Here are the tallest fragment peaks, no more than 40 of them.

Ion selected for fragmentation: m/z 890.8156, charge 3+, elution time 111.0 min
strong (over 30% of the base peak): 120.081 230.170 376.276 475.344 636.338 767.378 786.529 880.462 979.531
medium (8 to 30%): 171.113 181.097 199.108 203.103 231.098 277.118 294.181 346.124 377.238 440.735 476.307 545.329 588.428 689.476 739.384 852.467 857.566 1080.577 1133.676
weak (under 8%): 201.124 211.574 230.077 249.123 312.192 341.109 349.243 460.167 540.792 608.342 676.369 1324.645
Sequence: (+229.16)-FVC(+57.02)MLVTEDNVFEAPTLVK(+229.16) (confident)
Modifications: a TMT 6/10/11-plex tag on the N-terminus, carbamidomethylation on C3 and a TMT 6/10/11-plex tag on K19
Elemental formula: C116[13C]8H198N24[15N]2O34S2
Monoisotopic mass: 2669.4214 Da
Precursor mass error: +1.3 ppm
Explained intensity: 95%
Backbone bonds with an ion: 15 of 18
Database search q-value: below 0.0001
Protein: CD166 antigen (Alcam, Q61490)
Measured neutral mass: 2669.425 Da
Peak identities:
120.081 imm(F)
171.113 internal PT-28
181.097 internal PT-18
199.108 internal PT
201.124 internal VT
203.103 internal TE-28
230.077 internal DN
230.170 intact tag
231.098 internal TE
249.123 internal FE-28
277.118 internal FE
294.181 internal PTL-18
312.192 internal PTL
346.124 internal TED
349.243 a1
376.276 y1
377.238 b1
460.167 internal TEDN
475.344 y2
476.307 b2
588.428 y3
608.342 a3
636.338 b3
689.476 y4
739.384 a4
767.378 b4
786.529 y5
852.467 a5
857.566 y6
880.462 b5
979.531 b6
1080.577 b7
1133.676 y8
1324.645 b9

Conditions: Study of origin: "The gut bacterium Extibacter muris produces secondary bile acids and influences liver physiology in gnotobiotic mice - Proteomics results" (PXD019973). The sample is from Mus musculus. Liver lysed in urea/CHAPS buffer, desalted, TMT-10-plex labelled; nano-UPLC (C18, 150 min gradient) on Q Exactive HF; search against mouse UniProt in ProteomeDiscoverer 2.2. Experimental condition: material: liver. Peptides were produced with trypsin as the protease. Measured on Q Exactive HF.